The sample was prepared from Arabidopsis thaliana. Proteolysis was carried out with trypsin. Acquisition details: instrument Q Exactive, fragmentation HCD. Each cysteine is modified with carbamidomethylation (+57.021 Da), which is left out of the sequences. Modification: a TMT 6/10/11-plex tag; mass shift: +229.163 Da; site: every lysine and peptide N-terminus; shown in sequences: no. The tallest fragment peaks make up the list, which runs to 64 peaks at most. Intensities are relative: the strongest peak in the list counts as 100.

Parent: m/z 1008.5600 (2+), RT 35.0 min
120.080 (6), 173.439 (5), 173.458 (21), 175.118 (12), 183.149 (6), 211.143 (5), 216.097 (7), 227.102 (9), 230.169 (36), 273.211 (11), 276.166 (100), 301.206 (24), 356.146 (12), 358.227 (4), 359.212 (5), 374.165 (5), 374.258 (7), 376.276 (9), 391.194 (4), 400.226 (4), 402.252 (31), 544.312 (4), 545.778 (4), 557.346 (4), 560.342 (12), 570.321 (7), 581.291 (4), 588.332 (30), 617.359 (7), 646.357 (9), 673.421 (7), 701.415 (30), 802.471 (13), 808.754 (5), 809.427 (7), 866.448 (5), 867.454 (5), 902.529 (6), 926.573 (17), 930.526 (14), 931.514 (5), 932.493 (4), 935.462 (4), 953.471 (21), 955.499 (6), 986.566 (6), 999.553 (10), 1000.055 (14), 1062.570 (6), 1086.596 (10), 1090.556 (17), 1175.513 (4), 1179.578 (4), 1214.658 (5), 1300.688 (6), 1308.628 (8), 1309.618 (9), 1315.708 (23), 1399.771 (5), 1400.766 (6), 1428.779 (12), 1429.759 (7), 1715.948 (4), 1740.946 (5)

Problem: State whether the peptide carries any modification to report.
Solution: Negative.

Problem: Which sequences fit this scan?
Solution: ATWITQCPLVLLDTR
Probability correct: 99%

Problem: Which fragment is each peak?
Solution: 175.118: y1 +R; 276.166: y2 +T; 391.194: y3 +D; 617.359: y5 +LL; 926.573: y8 +PLV; 1086.596: y9 +C; 1214.658: y10 +Q; 1315.708: y11 +T; 1428.779: y12 +I; 301.206: b1 +A; 402.252: b2 +T; 588.332: b3 +W; 701.415: b4 +I; 802.471: b5 +T; 930.526: b6 +Q; 1090.556: b7 +C; 1300.688: b9 +PL; 1399.771: b10 +V; 1740.946: b13 +LLD; 374.165: y3-NH3; 570.321: b3-H2O; 273.211: a1; 374.258: a2; 560.342: a3; 673.421: a4; 902.529: a6; 999.553: p-H2O++; 1000.055: p-NH3++; 183.149: int PL-CO; 211.143: int PL; 230.169: whole tag; 1400.766: b10 13C